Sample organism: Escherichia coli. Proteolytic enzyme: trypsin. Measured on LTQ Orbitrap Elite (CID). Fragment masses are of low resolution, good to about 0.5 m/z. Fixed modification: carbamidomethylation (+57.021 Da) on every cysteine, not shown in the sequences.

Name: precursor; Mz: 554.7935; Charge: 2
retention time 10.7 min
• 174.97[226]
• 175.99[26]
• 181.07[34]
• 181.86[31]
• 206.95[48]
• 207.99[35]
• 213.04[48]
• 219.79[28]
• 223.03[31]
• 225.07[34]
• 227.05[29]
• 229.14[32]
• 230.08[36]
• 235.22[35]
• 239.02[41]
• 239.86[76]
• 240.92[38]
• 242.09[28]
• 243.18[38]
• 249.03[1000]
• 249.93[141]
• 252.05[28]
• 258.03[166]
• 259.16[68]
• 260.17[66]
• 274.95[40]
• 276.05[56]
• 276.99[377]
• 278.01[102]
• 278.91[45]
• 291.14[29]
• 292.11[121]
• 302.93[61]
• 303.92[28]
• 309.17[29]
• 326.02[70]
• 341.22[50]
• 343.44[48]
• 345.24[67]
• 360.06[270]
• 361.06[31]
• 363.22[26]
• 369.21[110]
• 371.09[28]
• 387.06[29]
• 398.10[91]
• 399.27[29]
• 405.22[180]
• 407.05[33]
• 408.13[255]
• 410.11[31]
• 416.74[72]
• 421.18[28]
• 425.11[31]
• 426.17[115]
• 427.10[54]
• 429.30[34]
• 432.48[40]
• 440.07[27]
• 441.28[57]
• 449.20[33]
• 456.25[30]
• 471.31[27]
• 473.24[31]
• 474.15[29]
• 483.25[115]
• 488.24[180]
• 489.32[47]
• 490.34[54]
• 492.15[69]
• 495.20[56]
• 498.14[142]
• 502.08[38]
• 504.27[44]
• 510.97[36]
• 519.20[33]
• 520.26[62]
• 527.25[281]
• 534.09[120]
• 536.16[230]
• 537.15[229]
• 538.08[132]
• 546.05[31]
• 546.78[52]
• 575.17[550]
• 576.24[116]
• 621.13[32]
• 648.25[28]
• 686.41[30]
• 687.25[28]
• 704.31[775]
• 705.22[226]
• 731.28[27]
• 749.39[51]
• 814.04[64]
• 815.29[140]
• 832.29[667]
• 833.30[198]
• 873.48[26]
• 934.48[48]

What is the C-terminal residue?
That is arginine (R).

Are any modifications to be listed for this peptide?
No reportable modification.

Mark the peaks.
a2	249.03
y6	704.31
y7	832.29
y5	575.17
b2	276.99
y3	360.06
y1	174.97
y6 13C	705.22
y7 13C	833.30
b3	405.22
y4	488.24
y8^2	498.14
y7-17	815.29
b4	534.09
y5 13C	576.24
y4 13C	489.32
b5	621.13
y3 13C	361.06
b3-18	387.06
b6-18	731.28

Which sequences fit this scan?
LYQESQGKR, 0.99

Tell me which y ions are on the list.
y1, y3, y4, y5, y6, y7 and y8.

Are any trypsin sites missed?
The chain stayed uncut after K8, which makes 1.

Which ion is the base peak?
Assignment for m/z 249.03: a2, i.e. the first 2 residues (LY), charge 1+, minus CO.

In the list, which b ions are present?
b2, b3, b4 and b5.